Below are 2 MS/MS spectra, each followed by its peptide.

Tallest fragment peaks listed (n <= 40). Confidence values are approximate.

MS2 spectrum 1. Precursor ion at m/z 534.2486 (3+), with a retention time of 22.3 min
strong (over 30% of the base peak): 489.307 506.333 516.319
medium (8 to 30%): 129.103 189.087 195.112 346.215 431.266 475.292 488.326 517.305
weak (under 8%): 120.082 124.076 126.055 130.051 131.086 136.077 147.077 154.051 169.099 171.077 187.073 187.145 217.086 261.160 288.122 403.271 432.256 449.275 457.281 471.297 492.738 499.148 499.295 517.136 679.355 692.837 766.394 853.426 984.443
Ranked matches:
1. SEGETIMSSSMGKRT (0.90)
Fragment assignments:
189.09 → a2
217.09 → b2
492.74 → y9++
679.36 → y6
692.84 → y13++
766.39 → y7
853.43 → y8

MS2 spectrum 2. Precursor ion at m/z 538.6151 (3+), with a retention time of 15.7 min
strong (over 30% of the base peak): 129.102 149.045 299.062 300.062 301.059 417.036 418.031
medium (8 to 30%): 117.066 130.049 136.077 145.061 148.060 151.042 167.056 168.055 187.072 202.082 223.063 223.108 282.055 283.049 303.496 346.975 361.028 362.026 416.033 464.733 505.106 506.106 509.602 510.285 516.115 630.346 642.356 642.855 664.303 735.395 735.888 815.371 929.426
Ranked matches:
1. SGGEIKIHKMEQKE (0.90)
Fragment assignments:
117.07 → a2
130.05 → y1-H2O
145.06 → b2
148.06 → y1
202.08 → b3
509.60 → y13+++
642.36 → y10++
642.86 → y10++ 13C
664.30 → y5
735.40 → y12++

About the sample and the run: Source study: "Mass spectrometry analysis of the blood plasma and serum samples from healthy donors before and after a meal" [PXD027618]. The analysed material came from Homo sapiens. Recorded for this sample: material: blood serum; clinical group: healthy; extract: endogenous peptides (below 10 kDa ultrafiltrate, C18 desalted). The peptides were measured without protease digestion. Acquisition was done on Q Exactive HF.